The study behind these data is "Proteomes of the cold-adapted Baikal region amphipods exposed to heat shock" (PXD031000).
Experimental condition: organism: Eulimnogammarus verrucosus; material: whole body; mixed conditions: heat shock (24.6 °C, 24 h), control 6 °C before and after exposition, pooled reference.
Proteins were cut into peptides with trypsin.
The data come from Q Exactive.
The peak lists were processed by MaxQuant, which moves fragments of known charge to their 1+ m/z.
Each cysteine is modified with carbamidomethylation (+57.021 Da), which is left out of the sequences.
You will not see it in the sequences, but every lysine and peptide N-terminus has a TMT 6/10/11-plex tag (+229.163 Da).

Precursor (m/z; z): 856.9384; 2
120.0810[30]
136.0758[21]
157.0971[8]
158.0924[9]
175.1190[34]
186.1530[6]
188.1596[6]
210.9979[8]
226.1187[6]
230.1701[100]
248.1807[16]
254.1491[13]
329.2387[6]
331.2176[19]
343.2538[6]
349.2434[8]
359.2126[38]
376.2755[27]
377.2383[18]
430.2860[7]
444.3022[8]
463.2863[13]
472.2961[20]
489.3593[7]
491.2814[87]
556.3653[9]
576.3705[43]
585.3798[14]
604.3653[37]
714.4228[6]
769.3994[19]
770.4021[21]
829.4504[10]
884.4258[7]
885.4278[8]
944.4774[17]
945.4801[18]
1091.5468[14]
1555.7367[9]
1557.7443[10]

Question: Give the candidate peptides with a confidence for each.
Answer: ELLEDDFYIGNR (confident)

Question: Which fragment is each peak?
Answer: 230.1701: intact tag, 359.2126: b1, 175.1190: y1, 120.0810: immonium F, 136.0758: immonium Y, 472.2961: b2, 331.2176: a1, 769.3994: y6, 945.4801: b6 isotope, 944.4774: b6, 585.3798: b3, 1091.5468: b7, 829.4504: b5, 158.0924: y1-NH3, 444.3022: a2, 884.4258: y7, 714.4228: b4

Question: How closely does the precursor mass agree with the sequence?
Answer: Against the calculated m/z of 856.9383, the error is +0.1 ppm.